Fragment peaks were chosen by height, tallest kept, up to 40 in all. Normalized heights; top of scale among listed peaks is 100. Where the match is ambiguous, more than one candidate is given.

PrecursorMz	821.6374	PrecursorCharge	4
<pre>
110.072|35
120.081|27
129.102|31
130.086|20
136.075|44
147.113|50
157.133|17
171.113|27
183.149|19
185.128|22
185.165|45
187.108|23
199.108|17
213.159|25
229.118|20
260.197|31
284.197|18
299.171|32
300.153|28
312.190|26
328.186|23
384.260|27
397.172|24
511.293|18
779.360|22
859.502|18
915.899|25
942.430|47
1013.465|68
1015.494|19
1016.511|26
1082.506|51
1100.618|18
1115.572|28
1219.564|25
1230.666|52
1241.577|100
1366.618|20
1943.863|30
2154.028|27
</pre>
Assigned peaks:
ion	m/z
y1 +K	147.113
y2 +L	260.197
y9	1082.506
y10 +H	1219.564
y11 +F	1366.618
y15(2+)	915.899
y16 +L	1943.863
b2 +VL	213.159
b3 +D	328.186
b7	779.360
b8 +Y	942.430
b9 +A	1013.465
b11 +LD	1241.577
y1-H2O	129.102
y1-NH3	130.086
a2	185.165
internal AL-CO	157.133
internal AL	185.128
internal LD	229.118
internal VLA	284.197
internal ALD	300.153
imm(H)	110.072
imm(F)	120.081
imm(Y)	136.075
Best candidate: VLDEHANYALDVLADMFFHSTFDENELK [good]
Mods: none; Precursor error: +0.8 ppm; Backbone bonds with an ion: 13 of 27; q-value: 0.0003; Protein: Uncharacterized zinc protease YmxG (ymxG, Q04805); Position in protein: 90-117

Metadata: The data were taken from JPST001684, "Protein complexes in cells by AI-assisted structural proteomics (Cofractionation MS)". The sample is from Bacillus subtilis subsp. subtilis str. 168. Conditions of this sample: strain: 168. The protein sample was treated with trypsin for digestion. The mass spectrometer used for acquisition was Q Exactive.